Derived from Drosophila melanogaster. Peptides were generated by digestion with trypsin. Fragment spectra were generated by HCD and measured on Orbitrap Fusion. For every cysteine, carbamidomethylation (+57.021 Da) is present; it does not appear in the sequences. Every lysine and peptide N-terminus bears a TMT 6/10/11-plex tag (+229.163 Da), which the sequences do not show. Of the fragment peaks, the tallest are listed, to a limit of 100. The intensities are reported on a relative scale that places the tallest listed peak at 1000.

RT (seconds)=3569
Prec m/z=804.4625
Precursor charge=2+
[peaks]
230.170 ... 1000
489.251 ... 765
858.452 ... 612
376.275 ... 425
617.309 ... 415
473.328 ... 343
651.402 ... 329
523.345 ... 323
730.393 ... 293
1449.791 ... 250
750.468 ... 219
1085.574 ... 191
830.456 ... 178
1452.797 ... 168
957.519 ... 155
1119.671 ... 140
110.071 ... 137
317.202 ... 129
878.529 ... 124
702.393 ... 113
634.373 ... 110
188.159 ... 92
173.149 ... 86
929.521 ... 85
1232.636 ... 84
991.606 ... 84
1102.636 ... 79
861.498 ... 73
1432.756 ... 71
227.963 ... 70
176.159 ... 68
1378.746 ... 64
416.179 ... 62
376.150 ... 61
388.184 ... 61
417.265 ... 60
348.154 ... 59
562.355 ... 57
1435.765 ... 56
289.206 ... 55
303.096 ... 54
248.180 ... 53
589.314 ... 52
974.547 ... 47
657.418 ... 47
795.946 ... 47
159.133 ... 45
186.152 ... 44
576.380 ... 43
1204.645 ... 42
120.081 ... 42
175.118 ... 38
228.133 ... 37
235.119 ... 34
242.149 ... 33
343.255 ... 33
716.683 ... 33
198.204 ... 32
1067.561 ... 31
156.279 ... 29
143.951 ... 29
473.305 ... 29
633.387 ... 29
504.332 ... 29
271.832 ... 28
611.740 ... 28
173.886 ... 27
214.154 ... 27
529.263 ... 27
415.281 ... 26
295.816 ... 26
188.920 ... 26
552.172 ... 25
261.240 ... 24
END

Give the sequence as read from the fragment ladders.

Precursor: m/z 804.4625; charge: 2+; neutral mass: 1606.910 Da.

Start at 19.018 (water plus a proton) and follow the y series from the C-terminus:
y1 376.275: +357.257 = K(+229.16)
y2 523.345: +147.070 = F
y3 651.402: +128.057 = Q
y4 750.468: +99.066 = V
y5 878.529: +128.061 = Q
y6 991.606: +113.077 = L/I
y7 1119.671: +128.065 = Q
What is left from the last y ion to MH+: 488.25 = maybe C(+57.02) + V, or M + Q, after taking off the terminal +229.16; order not shown

b ions read from the N-terminal end; the starting point is a proton (1.007):
b1 317.202: +316.195 = S with the terminal +229.16
b3 489.251: +172.049 = maybe D + G; order not shown
b4 617.309: +128.058 = Q
b5 730.393: +113.084 = L/I
b6 858.452: +128.059 = Q
b7 957.519: +99.067 = V
b8 1085.574: +128.055 = Q
b9 1232.636: +147.062 = F
From the last b ion to the whole peptide (MH+, less water): 357.27 = K(+229.16)

So far the sequence reads S{172.049}QLQVQFK, with masses in place of the unread parts. L is written for L/I.

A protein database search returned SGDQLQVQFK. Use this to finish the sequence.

GD weighs 172.048, for the gap of 172.049.
Peptide mass: 1606.908 Da (calculated).

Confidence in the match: confident, 99%
Labelled peaks: 230.170 = whole tag, 489.251 = b3, 858.452 = b6, 376.275 = y1, 617.309 = b4, 651.402 = y3, 523.345 = y2, 730.393 = b5, 750.468 = y4, 1085.574 = b8, 830.456 = a6, 957.519 = b7, 1119.671 = y7, 317.202 = b1, 878.529 = y5, 702.393 = a5, 634.373 = y3-NH3, 929.521 = a7, 1232.636 = b9, 991.606 = y6, 1102.636 = y7-NH3, 861.498 = y5-NH3, 289.206 = a1, 589.314 = a4, 795.946 = precursor-NH3++, 1204.645 = a9, 120.081 = imm. F, 228.133 = int(QV), 242.149 = int(QL), 1067.561 = b8-H2O, 214.154 = int(QL-CO)